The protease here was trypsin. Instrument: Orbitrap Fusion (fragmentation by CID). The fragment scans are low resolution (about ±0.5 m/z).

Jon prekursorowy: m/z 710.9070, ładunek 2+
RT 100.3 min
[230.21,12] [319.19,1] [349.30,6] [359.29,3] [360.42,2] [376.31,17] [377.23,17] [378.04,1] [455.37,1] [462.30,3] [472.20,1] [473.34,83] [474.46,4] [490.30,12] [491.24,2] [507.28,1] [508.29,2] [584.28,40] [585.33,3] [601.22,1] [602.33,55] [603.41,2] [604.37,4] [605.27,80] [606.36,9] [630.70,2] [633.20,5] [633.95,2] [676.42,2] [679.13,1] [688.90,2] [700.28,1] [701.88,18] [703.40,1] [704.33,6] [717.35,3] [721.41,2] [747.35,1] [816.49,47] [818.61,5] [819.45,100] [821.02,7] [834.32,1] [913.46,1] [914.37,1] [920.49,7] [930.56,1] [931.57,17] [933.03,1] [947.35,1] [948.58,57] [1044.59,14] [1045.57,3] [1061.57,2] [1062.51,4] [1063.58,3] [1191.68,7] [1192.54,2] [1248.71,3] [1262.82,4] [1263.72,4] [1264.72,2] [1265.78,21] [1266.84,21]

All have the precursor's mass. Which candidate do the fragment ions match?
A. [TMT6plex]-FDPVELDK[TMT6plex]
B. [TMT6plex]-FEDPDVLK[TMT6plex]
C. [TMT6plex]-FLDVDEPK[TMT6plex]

Chosen: C ([TMT6plex]-FLDVDEPK[TMT6plex]). How many b and y ions does each candidate match? 7 for A, 5 for B and 14 for C.

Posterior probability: 0.99
Annotation: {"349.30": "a1", "376.31": "y1", "377.23": "b1", "378.04": "b1 isotope", "462.30": "a2", "473.34": "y2", "474.46": "y2 isotope", "490.30": "b2", "491.24": "b2 isotope", "602.33": "y3", "603.41": "y3 isotope", "605.27": "b3", "606.36": "b3 isotope", "701.88": "precursor-H2O++", "704.33": "b4", "717.35": "y4", "816.49": "y5", "819.45": "b5", "920.49": "a6", "931.57": "y6", "948.58": "b6", "1044.59": "y7", "1045.57": "b7"}